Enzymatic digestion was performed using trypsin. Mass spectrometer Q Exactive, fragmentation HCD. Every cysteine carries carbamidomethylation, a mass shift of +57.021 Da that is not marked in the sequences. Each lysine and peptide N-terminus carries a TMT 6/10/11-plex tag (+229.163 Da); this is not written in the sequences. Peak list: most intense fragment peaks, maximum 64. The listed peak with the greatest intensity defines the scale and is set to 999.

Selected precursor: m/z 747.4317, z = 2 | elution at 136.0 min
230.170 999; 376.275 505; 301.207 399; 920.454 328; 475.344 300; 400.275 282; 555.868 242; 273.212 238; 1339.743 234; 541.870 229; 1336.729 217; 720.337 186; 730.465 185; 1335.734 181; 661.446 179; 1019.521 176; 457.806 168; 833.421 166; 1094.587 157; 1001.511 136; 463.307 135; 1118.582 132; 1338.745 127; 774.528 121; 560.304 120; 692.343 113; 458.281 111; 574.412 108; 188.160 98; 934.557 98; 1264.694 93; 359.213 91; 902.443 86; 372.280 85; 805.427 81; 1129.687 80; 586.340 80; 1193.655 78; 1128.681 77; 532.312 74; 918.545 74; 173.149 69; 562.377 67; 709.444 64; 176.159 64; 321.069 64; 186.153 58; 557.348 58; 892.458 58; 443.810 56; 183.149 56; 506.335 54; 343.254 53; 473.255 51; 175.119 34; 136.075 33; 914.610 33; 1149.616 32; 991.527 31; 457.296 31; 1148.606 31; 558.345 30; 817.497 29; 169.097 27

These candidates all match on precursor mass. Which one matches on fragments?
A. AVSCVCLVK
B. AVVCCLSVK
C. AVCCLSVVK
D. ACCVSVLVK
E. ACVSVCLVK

AVCCLSVVK, labeled C. Matched b and y ion counts: 8 for A, 9 for B, 16 for C, 8 for D and 8 for E.

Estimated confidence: confident
Marked peaks: y1 376.275, y2 475.344, y3 574.412, y4 661.446, y5 774.528, y6 934.557, y7 1094.587, y8 1193.655, b1 301.207, b2 400.275, b3 560.304, b4 720.337, b5 833.421, b6 920.454, b7 1019.521, b8 1118.582, b6-H2O 902.443, b7-H2O 1001.511, a1 273.212, a2 372.280, a3 532.312, a4 692.343, a5 805.427, a6 892.458, a7 991.527, internal-CC 321.069, whole tag 230.170